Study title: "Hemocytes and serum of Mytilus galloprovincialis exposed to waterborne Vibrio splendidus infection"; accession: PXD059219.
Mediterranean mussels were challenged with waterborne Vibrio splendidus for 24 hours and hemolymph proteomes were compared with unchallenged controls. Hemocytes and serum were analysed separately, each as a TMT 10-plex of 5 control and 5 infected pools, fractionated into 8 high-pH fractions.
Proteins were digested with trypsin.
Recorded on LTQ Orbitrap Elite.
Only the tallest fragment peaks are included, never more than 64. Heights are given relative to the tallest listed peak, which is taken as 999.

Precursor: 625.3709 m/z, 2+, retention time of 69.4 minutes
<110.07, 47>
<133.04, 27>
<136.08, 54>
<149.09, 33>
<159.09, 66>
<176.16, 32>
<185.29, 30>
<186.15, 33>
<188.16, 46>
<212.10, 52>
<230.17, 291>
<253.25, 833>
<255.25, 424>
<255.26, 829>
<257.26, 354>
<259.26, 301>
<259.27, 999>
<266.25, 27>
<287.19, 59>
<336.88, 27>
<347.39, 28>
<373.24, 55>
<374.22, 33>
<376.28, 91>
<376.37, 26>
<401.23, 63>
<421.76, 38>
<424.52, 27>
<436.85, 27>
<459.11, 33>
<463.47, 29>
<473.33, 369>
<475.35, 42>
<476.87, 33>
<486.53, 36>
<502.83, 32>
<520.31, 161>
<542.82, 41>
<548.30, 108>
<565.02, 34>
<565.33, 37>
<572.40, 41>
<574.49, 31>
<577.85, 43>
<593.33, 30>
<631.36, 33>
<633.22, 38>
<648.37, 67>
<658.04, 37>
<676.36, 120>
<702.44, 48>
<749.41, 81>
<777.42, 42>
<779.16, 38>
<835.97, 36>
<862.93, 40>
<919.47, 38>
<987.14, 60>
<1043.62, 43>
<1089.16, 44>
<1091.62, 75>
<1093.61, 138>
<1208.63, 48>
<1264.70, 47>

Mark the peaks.
376.28  y1 +K[TMT6plex]
473.33  y2 +P
702.44  y4 +QT
287.19  b1 +[TMT6plex]-G
401.23  b2 +N
548.30  b3 +F
676.36  b4 +Q
777.42  b5 +T
373.24  a2
520.31  a3
648.37  a4
749.41  a5
230.17  whole tag

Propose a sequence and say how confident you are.
[TMT6plex]-GNFQTPK[TMT6plex]
Probability: 98%
Close rivals: none